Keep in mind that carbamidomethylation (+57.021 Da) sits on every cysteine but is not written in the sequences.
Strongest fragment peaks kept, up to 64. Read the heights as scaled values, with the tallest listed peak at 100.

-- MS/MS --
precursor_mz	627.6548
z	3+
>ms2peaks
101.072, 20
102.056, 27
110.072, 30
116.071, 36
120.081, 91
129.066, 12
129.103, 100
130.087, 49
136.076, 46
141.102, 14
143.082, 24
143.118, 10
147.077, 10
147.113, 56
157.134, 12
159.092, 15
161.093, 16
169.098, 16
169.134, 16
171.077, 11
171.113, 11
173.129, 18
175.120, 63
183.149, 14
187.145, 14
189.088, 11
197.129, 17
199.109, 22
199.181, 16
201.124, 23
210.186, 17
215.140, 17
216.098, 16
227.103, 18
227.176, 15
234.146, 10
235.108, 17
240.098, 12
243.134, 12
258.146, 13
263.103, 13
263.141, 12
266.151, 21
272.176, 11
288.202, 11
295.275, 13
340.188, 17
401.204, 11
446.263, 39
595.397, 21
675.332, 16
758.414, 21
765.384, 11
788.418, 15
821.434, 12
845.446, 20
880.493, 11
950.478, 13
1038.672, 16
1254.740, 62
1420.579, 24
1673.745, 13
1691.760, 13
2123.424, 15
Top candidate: KDEKTDTLEDLFPTTK
Posterior probability: 90%
Chemical formula: C82H133N19O31 | Precursor error: +0.6 ppm | Bonds covered: 4 of 15 | From protein: X-ray repair cross-complementing protein 5 (XRCC5, P13010) | Residues: 466-481 | Protein's organism: Homo sapiens
Fragment matches: 147.113 is y1; 446.263 is y4; 821.434 is y7; 950.478 is y8; 129.103 is y1-H2O; 130.087 is y1-NH3; 116.071 is y2-NH3 2+; 227.103 is b2-NH3; 102.056 is imm(E); 120.081 is imm(F)

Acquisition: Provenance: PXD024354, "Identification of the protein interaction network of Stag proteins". Derived from Homo sapiens. Experimental condition: strain: HCT116 RAD21-mAID-mClover OsTIR1; material: chromatin-bound protein immunoprecipitate. Proteins were cut into peptides with trypsin. Acquisition instrument: Q Exactive. Charge deconvolution was applied to those fragments whose charge was readable.